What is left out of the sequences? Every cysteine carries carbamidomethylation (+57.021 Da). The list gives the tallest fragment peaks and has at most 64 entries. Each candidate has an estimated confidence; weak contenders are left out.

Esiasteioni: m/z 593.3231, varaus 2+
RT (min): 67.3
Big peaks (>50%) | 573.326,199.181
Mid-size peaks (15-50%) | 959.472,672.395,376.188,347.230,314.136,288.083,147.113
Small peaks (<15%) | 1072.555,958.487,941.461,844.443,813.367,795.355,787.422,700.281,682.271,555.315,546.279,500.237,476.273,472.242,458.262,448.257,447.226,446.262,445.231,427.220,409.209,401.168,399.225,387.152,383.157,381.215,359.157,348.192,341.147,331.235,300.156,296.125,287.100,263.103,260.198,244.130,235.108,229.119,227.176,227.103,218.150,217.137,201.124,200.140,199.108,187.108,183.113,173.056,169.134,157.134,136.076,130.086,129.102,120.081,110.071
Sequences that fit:
1) ILN[+0.9840]GDVPESLK (99%)
Calculated monoisotopic mass: 1184.6289 Da; Error: +2.3 ppm; Intensity explained: 77%; Bonds covered: 10 of 10; Precursor neutral mass: 1184.632 Da
Annotation: 129.102 -> y1-H2O, 130.086 -> y1-NH3, 147.113 -> y1, 173.056 -> internal N[+0.9840]G, 183.113 -> internal SL-H2O, 199.108 -> internal PE-CO, 199.181 -> a2, 201.124 -> internal SL, 227.103 -> internal PE, 227.176 -> b2, 229.119 -> internal LN[+0.9840], 260.198 -> y2, 288.083 -> internal N[+0.9840]GD, 296.125 -> internal PES-H2O, 314.136 -> internal PES, 347.230 -> y3, 381.215 -> b4-H2O, 387.152 -> internal N[+0.9840]GDV, 399.225 -> b4, 401.168 -> internal LN[+0.9840]GD, 427.220 -> internal PESL, 458.262 -> y4-H2O, 476.273 -> y4, 555.315 -> y5-H2O, 573.326 -> y5, 672.395 -> y6, 787.422 -> y7, 844.443 -> y8, 941.461 -> y9-H2O, 959.472 -> y9, 1072.555 -> y10

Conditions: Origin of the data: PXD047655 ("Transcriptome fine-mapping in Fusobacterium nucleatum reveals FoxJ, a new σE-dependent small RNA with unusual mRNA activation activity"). The sample derives from Fusobacterium nucleatum subsp. nucleatum ATCC 23726. Sample conditions: strain: ATCC 23726; material: cells; genome: NZ_CP028109.1. The digestion used trypsin. Instrument: Orbitrap Fusion, HCD.